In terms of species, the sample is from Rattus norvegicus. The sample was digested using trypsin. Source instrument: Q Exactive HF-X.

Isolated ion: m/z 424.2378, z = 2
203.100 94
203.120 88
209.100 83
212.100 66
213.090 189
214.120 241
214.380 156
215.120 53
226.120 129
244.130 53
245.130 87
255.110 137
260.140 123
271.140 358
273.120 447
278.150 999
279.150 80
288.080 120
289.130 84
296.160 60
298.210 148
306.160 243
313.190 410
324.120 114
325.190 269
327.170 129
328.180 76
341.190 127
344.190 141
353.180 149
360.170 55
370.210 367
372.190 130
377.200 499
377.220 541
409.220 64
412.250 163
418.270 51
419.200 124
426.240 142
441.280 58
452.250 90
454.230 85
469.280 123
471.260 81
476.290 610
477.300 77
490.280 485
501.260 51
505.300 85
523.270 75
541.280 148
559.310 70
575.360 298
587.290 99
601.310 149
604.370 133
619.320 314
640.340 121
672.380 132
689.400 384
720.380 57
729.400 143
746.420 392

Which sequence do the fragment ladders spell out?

The precursor has m/z 424.2378 and charge 2+, which gives a neutral mass of 846.461 Da.

With water plus a proton (19.018) as the starting point, the y ladder from the C-terminus reads:
y2 278.150: +259.132 = a gap that may be K + M (this step gives no order)
y3 377.220: +99.070 = V
y4 476.290: +99.070 = V
y5 575.360: +99.070 = V
y6 689.400: +114.040 = N
y7 746.420: +57.020 = G
Last y -> MH+ (whole peptide): 101.05 = T

The b-ion series, read from the N-terminus, with a start of 1.007 (one proton):
b(n) 273.120: +272.113 = residues not identified by this step
b(n) 372.190: +99.070 = V
b(n) 471.260: +99.070 = V
From: last b ion; to: whole peptide (MH+ - H2O); difference: 358.20 = residues not identified by this step

From these steps alone: TGNVVV{259.132}.

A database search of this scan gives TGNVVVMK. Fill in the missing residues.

- MK: calculated 259.135, observed 259.132
Its calculated mass is 846.463 Da, and the precursor gives 846.461.

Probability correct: 99%
Ion assignments:
m/z 255.110: b(3)-H2O
m/z 271.140: internal GNV
m/z 273.120: b(3)
m/z 278.150: y(2)
m/z 298.210: internal VVV
m/z 344.190: a(4)
m/z 370.210: internal GNVV
m/z 372.190: b(4)
m/z 377.220: y(3)
m/z 454.230: b(5)-NH3
m/z 471.260: b(5)
m/z 476.290: y(4)
m/z 575.360: y(5)
m/z 672.380: y(6)-NH3
m/z 689.400: y(6)
m/z 729.400: y(7)-NH3
m/z 746.420: y(7)